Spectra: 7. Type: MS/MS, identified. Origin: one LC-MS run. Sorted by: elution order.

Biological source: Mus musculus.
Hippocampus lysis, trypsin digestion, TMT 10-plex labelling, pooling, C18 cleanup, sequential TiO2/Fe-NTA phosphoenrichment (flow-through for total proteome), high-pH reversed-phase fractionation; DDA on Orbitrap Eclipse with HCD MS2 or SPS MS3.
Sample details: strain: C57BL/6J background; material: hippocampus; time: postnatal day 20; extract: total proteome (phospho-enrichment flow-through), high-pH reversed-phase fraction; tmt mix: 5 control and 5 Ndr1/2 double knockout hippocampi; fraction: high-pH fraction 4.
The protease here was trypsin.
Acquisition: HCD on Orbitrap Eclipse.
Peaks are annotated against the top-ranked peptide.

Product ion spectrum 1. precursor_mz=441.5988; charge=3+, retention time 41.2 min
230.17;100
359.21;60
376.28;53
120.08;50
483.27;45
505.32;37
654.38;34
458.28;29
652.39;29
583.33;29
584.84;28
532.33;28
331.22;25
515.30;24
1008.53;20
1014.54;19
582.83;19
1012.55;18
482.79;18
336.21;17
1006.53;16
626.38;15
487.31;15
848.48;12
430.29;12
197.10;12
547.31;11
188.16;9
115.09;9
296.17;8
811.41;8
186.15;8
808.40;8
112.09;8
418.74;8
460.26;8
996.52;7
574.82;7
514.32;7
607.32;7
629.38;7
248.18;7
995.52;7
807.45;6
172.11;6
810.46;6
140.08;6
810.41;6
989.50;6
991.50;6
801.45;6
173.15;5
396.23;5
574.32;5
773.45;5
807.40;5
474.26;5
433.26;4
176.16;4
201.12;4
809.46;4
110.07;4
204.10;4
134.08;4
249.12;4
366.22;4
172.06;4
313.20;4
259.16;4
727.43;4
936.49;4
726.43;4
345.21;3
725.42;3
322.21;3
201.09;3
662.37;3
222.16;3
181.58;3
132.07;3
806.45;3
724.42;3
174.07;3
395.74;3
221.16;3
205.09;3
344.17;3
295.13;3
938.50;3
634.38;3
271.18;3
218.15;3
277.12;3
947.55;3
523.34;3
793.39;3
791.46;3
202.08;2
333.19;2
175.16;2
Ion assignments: 376.28 = y1; 505.32 = y2; 652.39 = y3; 433.26 = y5²⁺; 482.79 = y6²⁺; 359.21 = b1; 458.28 = b2; 515.30 = b3; 336.21 = b4²⁺; 474.26 = b6²⁺; 634.38 = y3-H2O; 791.46 = y4-NH3; 395.74 = y4-H2O²⁺; 396.23 = y4-NH3²⁺; 848.48 = y5-NH3; 947.55 = y6-NH3; 654.38 = b4-NH3; 801.45 = b5-NH3; 331.22 = a1; 430.29 = a2; 487.31 = a3; 313.20 = internal-VGR; 460.26 = internal-VGRF; 112.09 = R-NH3 immonium; 120.08 = F immonium; 230.17 = intact tag
Interpretation: [TMT6plex]-EVGRFEK[TMT6plex]
Probability correct: 99%

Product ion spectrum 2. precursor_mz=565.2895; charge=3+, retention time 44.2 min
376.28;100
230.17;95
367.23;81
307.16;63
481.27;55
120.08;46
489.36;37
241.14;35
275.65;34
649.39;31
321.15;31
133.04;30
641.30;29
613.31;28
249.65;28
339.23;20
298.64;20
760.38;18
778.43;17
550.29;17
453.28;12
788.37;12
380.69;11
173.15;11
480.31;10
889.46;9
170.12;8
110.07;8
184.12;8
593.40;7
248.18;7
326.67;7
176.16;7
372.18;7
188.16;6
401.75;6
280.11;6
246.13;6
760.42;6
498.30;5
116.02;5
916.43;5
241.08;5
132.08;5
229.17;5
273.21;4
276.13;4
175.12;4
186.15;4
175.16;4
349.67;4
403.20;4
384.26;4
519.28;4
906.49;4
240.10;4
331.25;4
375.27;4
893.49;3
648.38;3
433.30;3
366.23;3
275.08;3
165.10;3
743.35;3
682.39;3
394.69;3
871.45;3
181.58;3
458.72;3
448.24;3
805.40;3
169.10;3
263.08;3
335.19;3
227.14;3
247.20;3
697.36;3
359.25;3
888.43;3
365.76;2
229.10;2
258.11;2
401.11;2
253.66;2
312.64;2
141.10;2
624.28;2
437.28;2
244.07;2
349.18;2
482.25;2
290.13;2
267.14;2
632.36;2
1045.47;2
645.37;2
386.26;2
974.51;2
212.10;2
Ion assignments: 376.28 = y1; 489.36 = y2; 649.39 = y3; 778.43 = y4; 906.49 = y5; 367.23 = b1; 184.12 = b1²⁺; 481.27 = b2; 241.14 = b2²⁺; 641.30 = b3; 321.15 = b3²⁺; 788.37 = b4; 394.69 = b4²⁺; 916.43 = b5; 458.72 = b5²⁺; 1045.47 = b6; 359.25 = y1-NH3; 632.36 = y3-NH3; 760.42 = y4-H2O; 889.46 = y5-NH3; 624.28 = b3-NH3; 312.64 = b3-NH3²⁺; 339.23 = a1; 453.28 = a2; 613.31 = a3; 760.38 = a4; 888.43 = a5; 240.10 = internal-QE-H2O; 258.11 = internal-QE; 275.08 = internal-NC[Carbamidomethyl]; 276.13 = internal-FQ; 110.07 = H immonium; 120.08 = F immonium; 133.04 = C(cam) immonium; 230.17 = intact tag
Interpretation: [TMT6plex]-HNC[Carbamidomethyl]FQEC[Carbamidomethyl]LK[TMT6plex]
Probability correct: 99%

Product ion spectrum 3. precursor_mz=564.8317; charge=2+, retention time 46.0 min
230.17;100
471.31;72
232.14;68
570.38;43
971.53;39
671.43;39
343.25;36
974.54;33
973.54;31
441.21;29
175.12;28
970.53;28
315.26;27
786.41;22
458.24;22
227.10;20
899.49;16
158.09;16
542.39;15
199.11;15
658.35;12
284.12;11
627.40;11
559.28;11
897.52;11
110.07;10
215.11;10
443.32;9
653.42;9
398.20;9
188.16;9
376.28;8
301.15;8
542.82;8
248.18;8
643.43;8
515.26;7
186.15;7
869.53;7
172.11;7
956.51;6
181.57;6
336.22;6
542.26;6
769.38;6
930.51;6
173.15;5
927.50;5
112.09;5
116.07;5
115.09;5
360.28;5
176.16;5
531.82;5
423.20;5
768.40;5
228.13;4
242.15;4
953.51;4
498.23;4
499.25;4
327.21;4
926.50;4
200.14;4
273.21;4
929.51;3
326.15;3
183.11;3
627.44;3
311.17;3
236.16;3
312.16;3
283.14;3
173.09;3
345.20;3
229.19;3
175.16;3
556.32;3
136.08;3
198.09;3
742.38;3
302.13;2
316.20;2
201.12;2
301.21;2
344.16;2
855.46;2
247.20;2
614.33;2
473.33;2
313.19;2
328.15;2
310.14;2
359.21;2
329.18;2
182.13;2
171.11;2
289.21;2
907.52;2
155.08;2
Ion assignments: 175.12 = y1; 232.14 = y2; 458.24 = y4; 559.28 = y5; 658.35 = y6; 786.41 = y7; 343.25 = b1; 471.31 = b2; 570.38 = b3; 671.43 = b4; 897.52 = b6; 158.09 = y1-NH3; 215.11 = y2-NH3; 344.16 = y3-NH3; 441.21 = y4-NH3; 542.26 = y5-NH3; 768.40 = y7-H2O; 769.38 = y7-NH3; 653.42 = b4-H2O; 315.26 = a1; 443.32 = a2; 542.39 = a3; 643.43 = a4; 869.53 = a6; 556.32 = prec-NH3²⁺; 171.11 = internal-TP-CO; 183.11 = internal-VT-H2O; 199.11 = internal-TP; 200.14 = internal-QV-CO; 201.12 = internal-VT; 227.10 = internal-PE; 228.13 = internal-QV; 284.12 = internal-PEG; 310.14 = internal-TPE-H2O; 311.17 = internal-QVT-H2O; 328.15 = internal-TPE; 329.18 = internal-QVT; 112.09 = R-NH3 immonium; 230.17 = intact tag
Interpretation: [TMT6plex]-LQVTPEGR
Probability correct: 99%

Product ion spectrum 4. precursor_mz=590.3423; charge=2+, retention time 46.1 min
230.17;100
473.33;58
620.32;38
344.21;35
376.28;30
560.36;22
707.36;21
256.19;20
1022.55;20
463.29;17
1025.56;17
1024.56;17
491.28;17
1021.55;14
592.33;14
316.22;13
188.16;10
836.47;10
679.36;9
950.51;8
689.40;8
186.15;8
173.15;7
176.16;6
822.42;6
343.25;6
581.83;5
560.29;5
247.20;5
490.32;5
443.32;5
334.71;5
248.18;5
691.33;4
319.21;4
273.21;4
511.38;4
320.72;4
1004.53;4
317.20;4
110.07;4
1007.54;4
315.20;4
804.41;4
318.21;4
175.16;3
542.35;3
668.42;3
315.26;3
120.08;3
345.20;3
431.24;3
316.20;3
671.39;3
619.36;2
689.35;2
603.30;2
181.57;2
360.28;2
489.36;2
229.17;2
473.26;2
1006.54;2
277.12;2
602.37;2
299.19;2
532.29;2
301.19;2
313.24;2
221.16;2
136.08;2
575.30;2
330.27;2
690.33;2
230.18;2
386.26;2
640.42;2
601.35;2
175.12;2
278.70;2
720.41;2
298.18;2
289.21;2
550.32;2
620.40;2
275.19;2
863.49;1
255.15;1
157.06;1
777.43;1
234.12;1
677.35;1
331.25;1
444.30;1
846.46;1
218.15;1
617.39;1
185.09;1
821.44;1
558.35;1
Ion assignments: 376.28 = y1; 489.36 = y2; 620.40 = y3; 863.49 = y6; 317.20 = b1; 431.24 = b3; 560.29 = b4; 691.33 = b5; 804.41 = b6; 846.46 = y6-NH3; 289.21 = a1; 532.29 = a4; 581.83 = prec-NH3²⁺; 230.17 = intact tag
Interpretation: [TMT6plex]-SGGEMLK[TMT6plex]
Probability correct: 90%

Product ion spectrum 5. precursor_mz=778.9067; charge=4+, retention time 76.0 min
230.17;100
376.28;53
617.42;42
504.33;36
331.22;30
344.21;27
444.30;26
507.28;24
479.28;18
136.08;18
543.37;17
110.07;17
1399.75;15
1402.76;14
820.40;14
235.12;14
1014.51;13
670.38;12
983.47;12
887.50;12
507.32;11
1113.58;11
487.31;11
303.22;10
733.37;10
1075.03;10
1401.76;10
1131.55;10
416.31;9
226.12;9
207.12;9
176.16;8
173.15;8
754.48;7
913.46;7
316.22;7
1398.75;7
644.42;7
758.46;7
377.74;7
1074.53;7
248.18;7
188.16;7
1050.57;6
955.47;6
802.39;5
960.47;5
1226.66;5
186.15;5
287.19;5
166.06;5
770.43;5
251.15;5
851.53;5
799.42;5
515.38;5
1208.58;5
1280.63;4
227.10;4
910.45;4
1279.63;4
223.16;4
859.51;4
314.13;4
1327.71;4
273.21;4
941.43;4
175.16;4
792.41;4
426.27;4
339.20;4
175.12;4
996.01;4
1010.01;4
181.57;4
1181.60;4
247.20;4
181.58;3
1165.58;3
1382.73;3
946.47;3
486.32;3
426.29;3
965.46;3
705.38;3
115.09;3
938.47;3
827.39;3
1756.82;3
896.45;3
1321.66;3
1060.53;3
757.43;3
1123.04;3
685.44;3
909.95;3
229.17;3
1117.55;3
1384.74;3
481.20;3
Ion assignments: 376.28 = y1; 504.33 = y2; 617.42 = y3; 754.48 = y4; 377.74 = y4²⁺; 851.53 = y5; 426.27 = y5²⁺; 344.21 = b1; 507.28 = b2; 733.37 = b4; 820.40 = b5; 983.47 = b6; 1208.58 = b8; 1321.66 = b9; 909.95 = b13²⁺; 960.47 = b14²⁺; 1010.01 = b15²⁺; 1074.53 = b16²⁺; 1131.55 = b17²⁺; 486.32 = y2-H2O; 487.31 = y2-NH3; 802.39 = b5-H2O; 965.46 = b6-H2O; 1123.04 = b17-NH3²⁺; 316.22 = a1; 479.28 = a2; 705.38 = a4; 792.41 = a5; 955.47 = a6; 314.13 = internal-PES; 339.20 = internal-PQL; 110.07 = H immonium; 136.08 = Y immonium; 230.17 = intact tag; 910.45 = b13²⁺ isotope; 1075.03 = b16²⁺ isotope
Interpretation: [TMT6plex]-NYPESYPQLPRDETVENPHLQK[TMT6plex]
Probability correct: 99%

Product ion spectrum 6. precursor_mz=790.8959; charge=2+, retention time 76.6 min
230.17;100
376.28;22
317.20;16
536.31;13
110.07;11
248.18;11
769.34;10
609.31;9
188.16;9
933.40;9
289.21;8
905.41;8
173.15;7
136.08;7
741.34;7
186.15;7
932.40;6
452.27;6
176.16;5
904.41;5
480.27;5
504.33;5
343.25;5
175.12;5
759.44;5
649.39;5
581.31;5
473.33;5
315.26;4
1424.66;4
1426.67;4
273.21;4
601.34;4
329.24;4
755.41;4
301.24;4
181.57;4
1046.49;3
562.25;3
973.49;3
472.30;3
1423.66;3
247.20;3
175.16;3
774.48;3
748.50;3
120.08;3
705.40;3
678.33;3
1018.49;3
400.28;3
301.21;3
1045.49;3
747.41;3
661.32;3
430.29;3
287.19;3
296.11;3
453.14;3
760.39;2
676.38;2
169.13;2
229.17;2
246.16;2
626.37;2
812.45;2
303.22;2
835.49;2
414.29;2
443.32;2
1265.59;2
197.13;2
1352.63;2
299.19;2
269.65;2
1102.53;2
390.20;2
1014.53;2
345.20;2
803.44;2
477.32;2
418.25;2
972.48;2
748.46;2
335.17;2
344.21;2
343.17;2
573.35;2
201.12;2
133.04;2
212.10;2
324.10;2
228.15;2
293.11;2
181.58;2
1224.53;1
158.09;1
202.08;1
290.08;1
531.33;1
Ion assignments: 376.28 = y1; 536.31 = y2; 649.39 = y3; 812.45 = y4; 972.48 = y5; 317.20 = b1; 480.27 = b2; 609.31 = b3; 769.34 = b4; 932.40 = b5; 1045.49 = b6; 289.21 = a1; 452.27 = a2; 581.31 = a3; 741.34 = a4; 904.41 = a5; 453.14 = internal-YEC[Carbamidomethyl]; 133.04 = C(cam) immonium; 136.08 = Y immonium; 230.17 = intact tag
Interpretation: [TMT6plex]-SYEC[Carbamidomethyl]YIC[Carbamidomethyl]K[TMT6plex]
Probability correct: 99%

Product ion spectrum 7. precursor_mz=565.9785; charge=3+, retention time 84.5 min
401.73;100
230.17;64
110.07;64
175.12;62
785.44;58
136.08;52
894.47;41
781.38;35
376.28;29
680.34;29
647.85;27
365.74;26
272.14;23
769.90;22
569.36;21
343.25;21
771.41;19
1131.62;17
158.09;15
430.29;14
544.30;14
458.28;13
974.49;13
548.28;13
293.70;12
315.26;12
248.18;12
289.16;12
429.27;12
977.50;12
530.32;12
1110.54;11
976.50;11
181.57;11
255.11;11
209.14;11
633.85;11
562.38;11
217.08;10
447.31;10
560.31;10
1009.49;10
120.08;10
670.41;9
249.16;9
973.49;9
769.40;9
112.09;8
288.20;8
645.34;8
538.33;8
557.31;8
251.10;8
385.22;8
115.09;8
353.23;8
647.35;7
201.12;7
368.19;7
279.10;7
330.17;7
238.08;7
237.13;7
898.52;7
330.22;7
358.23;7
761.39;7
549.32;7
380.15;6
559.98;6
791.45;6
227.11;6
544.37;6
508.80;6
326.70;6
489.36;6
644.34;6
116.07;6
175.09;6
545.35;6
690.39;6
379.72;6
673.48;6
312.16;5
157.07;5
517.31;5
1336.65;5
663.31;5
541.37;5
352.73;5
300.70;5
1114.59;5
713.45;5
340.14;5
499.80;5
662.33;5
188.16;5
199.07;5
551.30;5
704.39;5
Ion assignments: 175.12 = y1; 289.16 = y2; 680.34 = y5; 781.38 = y6; 894.47 = y7; 1009.49 = y8; 1110.54 = y9; 343.25 = b1; 430.29 = b2; 293.70 = b3²⁺; 401.73 = b5²⁺; 458.28 = b6²⁺; 508.80 = b7²⁺; 1131.62 = b8; 647.85 = b9²⁺; 704.39 = b10²⁺; 158.09 = y1-NH3; 272.14 = y2-NH3; 385.22 = y3-NH3; 548.28 = y4-NH3; 662.33 = y5-H2O; 663.31 = y5-NH3; 1336.65 = y11-NH3; 569.36 = b3-NH3; 670.41 = b4-NH3; 785.44 = b5-NH3; 898.52 = b6-NH3; 499.80 = b7-H2O²⁺; 1114.59 = b8-NH3; 557.31 = b8-H2O²⁺; 315.26 = a1; 559.98 = prec-H2O³⁺; 560.31 = prec-NH3³⁺; 199.07 = internal-TD-H2O; 217.08 = internal-TD; 251.10 = internal-DY-CO; 279.10 = internal-DY; 312.16 = internal-TDL-H2O; 330.17 = internal-TDL; 380.15 = internal-TDY; 112.09 = R-NH3 immonium; 136.08 = Y immonium; 230.17 = intact tag
Interpretation: [TMT6plex]-LSRTDLTDYLNR
Probability correct: 99%